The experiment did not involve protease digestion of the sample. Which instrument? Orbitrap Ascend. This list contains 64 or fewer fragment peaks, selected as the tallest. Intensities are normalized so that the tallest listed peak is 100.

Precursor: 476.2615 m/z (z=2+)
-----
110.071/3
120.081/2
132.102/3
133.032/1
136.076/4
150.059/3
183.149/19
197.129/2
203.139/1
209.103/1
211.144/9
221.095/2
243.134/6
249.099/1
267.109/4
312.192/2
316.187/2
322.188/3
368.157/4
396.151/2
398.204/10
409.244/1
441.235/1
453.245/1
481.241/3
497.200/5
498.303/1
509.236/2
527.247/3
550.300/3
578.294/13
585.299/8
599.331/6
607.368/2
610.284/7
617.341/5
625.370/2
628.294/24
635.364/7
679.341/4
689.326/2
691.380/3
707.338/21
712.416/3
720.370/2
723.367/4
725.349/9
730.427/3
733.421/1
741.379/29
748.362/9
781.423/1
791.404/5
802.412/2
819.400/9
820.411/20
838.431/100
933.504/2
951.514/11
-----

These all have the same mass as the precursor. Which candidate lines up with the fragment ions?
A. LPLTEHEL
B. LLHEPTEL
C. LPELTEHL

Answer: A (LPLTEHEL). Counting the matched b and y ions gives 8 for A, 5 for B and 6 for C.

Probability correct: 99%
Peaks accounted for:
132.102	y1
398.204	y3
527.247	y4
628.294	y5
741.379	y6
838.431	y7
211.144	b2
691.380	b6
243.134	y2-H2O
509.236	y4-H2O
610.284	y5-H2O
723.367	y6-H2O
802.412	b7-H2O
183.149	a2
951.514	prec
249.099	internal-EH-H2O
267.109	internal-EH
312.192	internal-PLT
368.157	internal-TEH
396.151	internal-EHE
441.235	internal-PLTE
481.241	internal-LTEH
497.200	internal-TEHE
578.294	internal-PLTEH
707.338	internal-PLTEHE
110.071	imm. H